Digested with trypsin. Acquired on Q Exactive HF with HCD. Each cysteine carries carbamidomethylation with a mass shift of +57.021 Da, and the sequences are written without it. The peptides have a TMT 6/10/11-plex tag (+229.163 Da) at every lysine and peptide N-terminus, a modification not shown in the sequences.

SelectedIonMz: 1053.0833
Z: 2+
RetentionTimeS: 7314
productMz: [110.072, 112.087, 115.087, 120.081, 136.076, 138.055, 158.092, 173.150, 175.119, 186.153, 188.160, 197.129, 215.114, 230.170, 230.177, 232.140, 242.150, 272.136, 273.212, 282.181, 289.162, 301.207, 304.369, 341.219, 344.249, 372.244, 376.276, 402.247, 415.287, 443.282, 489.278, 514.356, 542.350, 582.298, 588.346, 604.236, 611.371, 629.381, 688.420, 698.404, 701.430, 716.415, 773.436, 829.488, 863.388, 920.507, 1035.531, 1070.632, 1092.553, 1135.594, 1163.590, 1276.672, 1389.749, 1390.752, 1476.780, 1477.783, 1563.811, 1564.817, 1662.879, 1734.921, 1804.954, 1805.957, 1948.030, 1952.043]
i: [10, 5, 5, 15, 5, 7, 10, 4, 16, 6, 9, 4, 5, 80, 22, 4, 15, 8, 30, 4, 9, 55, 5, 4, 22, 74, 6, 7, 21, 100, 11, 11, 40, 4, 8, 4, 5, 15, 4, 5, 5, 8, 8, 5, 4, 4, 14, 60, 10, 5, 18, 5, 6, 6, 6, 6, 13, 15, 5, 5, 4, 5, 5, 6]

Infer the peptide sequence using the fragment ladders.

Precursor at m/z 1053.0833 and 2+, hence neutral mass 2104.152 Da.

y series, reading in from the C-terminus, initial value water plus a proton (19.018):
y1 175.119: +156.101 = R
y2 232.140: +57.021 = G
y3 289.162: +57.022 = G
y4 402.247: +113.085 = L/I
y5 489.278: +87.031 = S
y6 588.346: +99.068 = V
y7 701.430: +113.084 = L/I
y8 829.488: +128.058 = Q
y 1070.632: +241.144 = a gap that may be L/I + Q (this step gives no order)
y 1389.749: +319.117 = a gap (residues unknown)
y 1476.780: +87.031 = S
y 1563.811: +87.031 = S
y 1662.879: +99.068 = V
y 1804.954: +142.075 = a mass that would fit A + A
Interval from the last y ion to the full peptide (MH+): 300.21 = A with the terminal +229.16

The b-ion series, read from the N-terminus, with a start of 1.007 (one proton):
b1 301.207: +300.200 = A with the terminal +229.16
b2 372.244: +71.037 = A
b3 443.282: +71.038 = A
b4 542.350: +99.068 = V
b5 629.381: +87.031 = S
b6 716.415: +87.034 = S
b7 773.436: +57.021 = G
b8 920.507: +147.071 = F
b9 1035.531: +115.024 = D
b10 1092.553: +57.022 = G
b11 1163.590: +71.037 = A
b12 1276.672: +113.082 = L/I

The matched sequence, AAAVSSGFDGAIQLVSLGGR, has a theoretical mass of 2104.148 Da. The mass differences alone cannot distinguish L from I.

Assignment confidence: firm, 99%
Explained peaks: y1 175.12, y2 232.14, y3 289.16, y4 402.25, y5 489.28, y6 588.35, y7 701.43, y8 829.49, y11 1070.63, y14 1389.75, y15 1476.78, y16 1563.81, y17 1662.88, y19 1804.95, b1 301.21, b2 372.24, b3 443.28, b4 542.35, b5 629.38, b6 716.42, b7 773.44, b8 920.51, b9 1035.53, b10 1092.55, b11 1163.59, b12 1276.67, y1-NH3 158.09, y2-NH3 215.11, y3-NH3 272.14, b5-H2O 611.37, b6-H2O 698.40, a1 273.21, a2 344.25, a3 415.29, a4 514.36, a6 688.42, a11 1135.59, IQ internal 242.15, QLV internal 341.22, R-NH3 immonium 112.09, F immonium 120.08, intact tag 230.17, y14 M+1 1390.75, y15 M+1 1477.78, y16 M+1 1564.82, y19 M+1 1805.96